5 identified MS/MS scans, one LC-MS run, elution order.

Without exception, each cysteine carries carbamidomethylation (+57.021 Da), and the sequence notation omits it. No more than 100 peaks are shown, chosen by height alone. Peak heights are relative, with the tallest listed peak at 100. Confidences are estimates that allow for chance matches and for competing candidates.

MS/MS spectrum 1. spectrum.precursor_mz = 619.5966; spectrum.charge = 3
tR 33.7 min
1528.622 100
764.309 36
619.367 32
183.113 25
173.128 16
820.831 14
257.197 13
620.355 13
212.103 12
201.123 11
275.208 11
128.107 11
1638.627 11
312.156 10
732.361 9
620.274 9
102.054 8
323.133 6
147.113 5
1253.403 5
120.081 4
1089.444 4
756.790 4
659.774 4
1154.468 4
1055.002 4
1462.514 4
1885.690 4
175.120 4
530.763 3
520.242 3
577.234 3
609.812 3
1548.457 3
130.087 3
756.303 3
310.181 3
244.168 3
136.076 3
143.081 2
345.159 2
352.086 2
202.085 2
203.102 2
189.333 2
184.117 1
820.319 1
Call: VTEPNYGCEGCEADKK
Certainty: fairly high, 90%
Peak labels: [(147.113, "y1"), (275.208, "y2"), (577.234, "y10++"), (764.309, "y13++"), (201.123, "b2"), (130.087, "y1-NH3"), (257.197, "y2-H2O"), (820.319, "y14-NH3++"), (183.113, "b2-H2O"), (312.156, "b3-H2O"), (173.128, "a2"), (102.054, "Imm-E"), (136.076, "Imm-Y"), (184.117, "b2-H2O iso1")]

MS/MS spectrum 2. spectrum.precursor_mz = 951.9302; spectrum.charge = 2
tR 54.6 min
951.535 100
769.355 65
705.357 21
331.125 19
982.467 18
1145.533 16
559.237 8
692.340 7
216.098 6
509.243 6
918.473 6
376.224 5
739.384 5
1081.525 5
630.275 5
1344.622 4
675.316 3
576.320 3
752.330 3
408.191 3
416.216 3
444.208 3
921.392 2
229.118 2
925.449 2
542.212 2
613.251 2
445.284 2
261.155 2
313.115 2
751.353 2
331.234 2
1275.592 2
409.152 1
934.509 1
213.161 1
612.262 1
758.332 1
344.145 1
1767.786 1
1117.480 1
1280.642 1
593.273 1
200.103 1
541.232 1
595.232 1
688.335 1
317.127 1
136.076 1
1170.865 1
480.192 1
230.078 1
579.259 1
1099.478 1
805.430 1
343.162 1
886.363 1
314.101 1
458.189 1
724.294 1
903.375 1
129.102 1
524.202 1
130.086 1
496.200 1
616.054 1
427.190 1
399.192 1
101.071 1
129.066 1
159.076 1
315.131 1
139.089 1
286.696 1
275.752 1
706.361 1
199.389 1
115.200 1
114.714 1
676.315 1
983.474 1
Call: TNDLDAQYGGVPYTM[Oxidation]NK
Certainty: high, 99%
Peak labels: [(261.155, "y2"), (408.191, "y3"), (509.243, "y4"), (769.355, "y6"), (925.449, "y8"), (982.467, "y9"), (1145.533, "y10"), (1344.622, "y12"), (216.098, "b2"), (331.125, "b3"), (444.208, "b4"), (559.237, "b5"), (630.275, "b6"), (758.332, "b7"), (921.392, "b8"), (129.102, "y1-H2O"), (130.086, "y1-NH3"), (705.357, "y6-CH4SO"), (751.353, "y6-H2O"), (752.330, "y6-NH3"), (918.473, "y9-CH4SO"), (1081.525, "y10-CH4SO"), (313.115, "b3-H2O"), (314.101, "b3-NH3"), (542.212, "b5-NH3"), (612.262, "b6-H2O"), (613.251, "b6-NH3"), (903.375, "b8-H2O"), (1117.480, "b11-NH3"), (416.216, "a4"), (200.103, "internal-AQ"), (229.118, "internal-DL"), (230.078, "internal-ND"), (315.131, "internal-DAQ"), (343.162, "internal-NDL"), (344.145, "internal-DLD"), (458.189, "internal-NDLD"), (101.071, "Imm-Q"), (136.076, "Imm-Y"), (706.361, "y6-CH4SO iso1"), (983.474, "y9 iso1")]

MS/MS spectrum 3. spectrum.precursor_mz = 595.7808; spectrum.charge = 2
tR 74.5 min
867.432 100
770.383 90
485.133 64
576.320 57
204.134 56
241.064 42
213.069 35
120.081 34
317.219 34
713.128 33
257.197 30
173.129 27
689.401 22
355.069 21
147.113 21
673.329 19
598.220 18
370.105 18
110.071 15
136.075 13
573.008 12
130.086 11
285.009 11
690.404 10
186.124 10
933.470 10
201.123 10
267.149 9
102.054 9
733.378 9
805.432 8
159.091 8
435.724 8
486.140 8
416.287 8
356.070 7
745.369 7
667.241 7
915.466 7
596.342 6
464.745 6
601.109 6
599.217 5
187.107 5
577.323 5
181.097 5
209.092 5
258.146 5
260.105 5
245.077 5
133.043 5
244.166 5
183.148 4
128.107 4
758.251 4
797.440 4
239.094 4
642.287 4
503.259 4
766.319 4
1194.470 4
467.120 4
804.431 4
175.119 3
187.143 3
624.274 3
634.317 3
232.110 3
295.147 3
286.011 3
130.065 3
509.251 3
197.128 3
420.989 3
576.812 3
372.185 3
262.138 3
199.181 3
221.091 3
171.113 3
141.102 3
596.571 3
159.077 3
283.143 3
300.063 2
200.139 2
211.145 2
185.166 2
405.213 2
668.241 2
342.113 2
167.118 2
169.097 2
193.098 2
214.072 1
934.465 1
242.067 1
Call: CPEDLCVLGK
Certainty: high, 99%
Peak labels: [(147.113, "y1"), (204.134, "y2"), (317.219, "y3"), (416.287, "y4"), (576.320, "y5"), (689.401, "y6"), (804.431, "y7"), (933.470, "y8"), (130.086, "y1-NH3"), (186.124, "y2-H2O"), (187.107, "y2-NH3"), (915.466, "y8-H2O"), (133.043, "a1"), (102.054, "Imm-E"), (577.323, "y5 iso1"), (690.404, "y6 iso1")]

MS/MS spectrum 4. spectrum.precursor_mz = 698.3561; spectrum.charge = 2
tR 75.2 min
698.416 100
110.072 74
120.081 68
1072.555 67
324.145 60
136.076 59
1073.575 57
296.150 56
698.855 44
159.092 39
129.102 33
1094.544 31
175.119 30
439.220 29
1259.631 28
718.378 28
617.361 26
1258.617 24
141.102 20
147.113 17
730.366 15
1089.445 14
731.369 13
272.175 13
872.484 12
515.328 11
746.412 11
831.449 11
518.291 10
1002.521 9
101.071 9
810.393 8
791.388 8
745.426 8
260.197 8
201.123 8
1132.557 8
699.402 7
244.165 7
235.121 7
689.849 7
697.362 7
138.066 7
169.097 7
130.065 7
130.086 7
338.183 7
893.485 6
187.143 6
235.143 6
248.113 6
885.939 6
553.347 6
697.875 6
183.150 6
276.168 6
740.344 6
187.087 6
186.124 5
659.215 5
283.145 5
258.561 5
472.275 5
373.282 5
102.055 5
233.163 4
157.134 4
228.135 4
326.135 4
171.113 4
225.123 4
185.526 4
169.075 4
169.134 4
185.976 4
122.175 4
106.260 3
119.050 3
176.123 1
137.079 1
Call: HWAEIEDLLNR
Certainty: fairly high, 90%
Peak labels: [(175.119, "y1"), (515.328, "y4"), (872.484, "y7"), (1072.555, "y9"), (324.145, "b2"), (296.150, "a2"), (689.849, "prec-NH3++"), (102.055, "Imm-E"), (110.072, "Imm-H"), (159.092, "Imm-W"), (176.123, "y1 iso1")]

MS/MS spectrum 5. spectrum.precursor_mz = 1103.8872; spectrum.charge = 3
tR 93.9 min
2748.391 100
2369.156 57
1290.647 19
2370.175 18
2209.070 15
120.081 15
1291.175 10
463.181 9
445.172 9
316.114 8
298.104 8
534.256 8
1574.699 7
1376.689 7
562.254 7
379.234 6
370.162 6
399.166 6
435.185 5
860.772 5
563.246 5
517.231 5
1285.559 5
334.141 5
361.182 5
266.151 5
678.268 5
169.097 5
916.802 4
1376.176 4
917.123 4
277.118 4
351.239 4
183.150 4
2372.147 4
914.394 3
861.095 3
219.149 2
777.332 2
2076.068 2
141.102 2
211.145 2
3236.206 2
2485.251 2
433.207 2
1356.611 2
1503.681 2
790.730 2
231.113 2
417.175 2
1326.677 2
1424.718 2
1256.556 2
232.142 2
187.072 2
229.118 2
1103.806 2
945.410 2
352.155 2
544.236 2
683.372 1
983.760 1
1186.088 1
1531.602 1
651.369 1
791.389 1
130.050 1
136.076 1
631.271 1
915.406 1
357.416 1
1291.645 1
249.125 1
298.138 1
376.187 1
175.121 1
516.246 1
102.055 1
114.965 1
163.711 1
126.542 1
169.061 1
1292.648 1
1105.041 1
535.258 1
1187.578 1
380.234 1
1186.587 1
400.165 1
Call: EGEFVPAPLPGNTVTLIAFAGNSLHVDSDEGR
Certainty: fairly high, 90%
Peak labels: [(175.121, "y1"), (232.142, "y2"), (361.182, "y3"), (563.246, "y5"), (678.268, "y6"), (777.332, "y7"), (914.394, "y8"), (1285.559, "y12"), (1356.611, "y13"), (1503.681, "y14"), (1574.699, "y15"), (1290.647, "y25++"), (2748.391, "y27"), (187.072, "b2"), (316.114, "b3"), (463.181, "b4"), (562.254, "b5"), (169.061, "b2-H2O"), (298.104, "b3-H2O"), (445.172, "b4-H2O"), (544.236, "b5-H2O"), (102.055, "a1"), (435.185, "a4"), (534.256, "a5"), (141.102, "internal-PA-CO"), (169.097, "internal-PA"), (183.150, "internal-PL-CO"), (211.145, "internal-PL"), (249.125, "internal-EF-CO"), (266.151, "internal-PAP"), (277.118, "internal-EF"), (334.141, "internal-GEF"), (376.187, "internal-EFV"), (379.234, "internal-PAPL"), (433.207, "internal-GEFV"), (120.081, "Imm-F"), (380.234, "internal-PAPL iso1"), (535.258, "a5 iso1"), (915.406, "y8 iso1")]

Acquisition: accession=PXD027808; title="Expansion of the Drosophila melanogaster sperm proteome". Sample source (organism): Drosophila melanogaster. Protease for the digest: trypsin. Acquisition was done on Q Exactive.